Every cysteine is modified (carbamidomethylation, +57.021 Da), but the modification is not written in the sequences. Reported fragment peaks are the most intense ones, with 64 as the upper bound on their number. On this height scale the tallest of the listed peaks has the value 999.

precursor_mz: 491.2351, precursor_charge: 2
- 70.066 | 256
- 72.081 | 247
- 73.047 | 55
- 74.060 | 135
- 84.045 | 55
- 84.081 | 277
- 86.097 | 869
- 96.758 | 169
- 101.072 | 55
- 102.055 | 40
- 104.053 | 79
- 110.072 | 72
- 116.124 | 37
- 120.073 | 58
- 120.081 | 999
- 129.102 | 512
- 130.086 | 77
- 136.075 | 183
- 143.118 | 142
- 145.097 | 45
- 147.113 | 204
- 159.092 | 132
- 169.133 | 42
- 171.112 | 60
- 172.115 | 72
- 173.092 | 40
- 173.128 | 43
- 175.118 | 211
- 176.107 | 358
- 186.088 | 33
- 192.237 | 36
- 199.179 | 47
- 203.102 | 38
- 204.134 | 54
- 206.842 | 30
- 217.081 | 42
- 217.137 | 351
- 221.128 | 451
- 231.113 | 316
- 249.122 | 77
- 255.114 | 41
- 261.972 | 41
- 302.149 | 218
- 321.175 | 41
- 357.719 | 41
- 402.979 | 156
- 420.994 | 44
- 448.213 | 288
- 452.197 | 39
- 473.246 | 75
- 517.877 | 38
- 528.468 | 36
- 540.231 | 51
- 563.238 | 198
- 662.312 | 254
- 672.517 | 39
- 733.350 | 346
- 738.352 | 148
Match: FTAVDGSER (almost certain, 99%)
Mods: none
Elemental formula: C41H64N12O16
Calculated monoisotopic mass: 980.4563 Da
Precursor mass error: -0.7 ppm
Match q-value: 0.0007
Protein: Aminopeptidase (TRIADDRAFT_22803, B3RRX5)
Position in protein: 124-132
Order not shown by the fragments: F1-T2, G6-E8
Explained peaks:
imm. V 72.08
imm. T 74.06
imm. E-H2O 84.05
imm. E 102.06
imm. F 120.08
y(1) 175.12
a(2) 221.13
b(2)-H2O 231.11
b(2) 249.12
b(3)-H2O 302.15
y(4) 448.21
y(5) 563.24
y(6) 662.31
y(7) 733.35

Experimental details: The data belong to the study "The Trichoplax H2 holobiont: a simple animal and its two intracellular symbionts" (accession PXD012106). Origin (species): Trichoplax sp. H2. FASP digestion of pooled Trichoplax (10 or 30 animals), 0.8-3 ug peptide, nanoLC 75 cm C18 column with 460 min gradient, Q Exactive Plus. Experimental condition: material: whole animals. Enzyme: trypsin. Method used for fragmentation: HCD.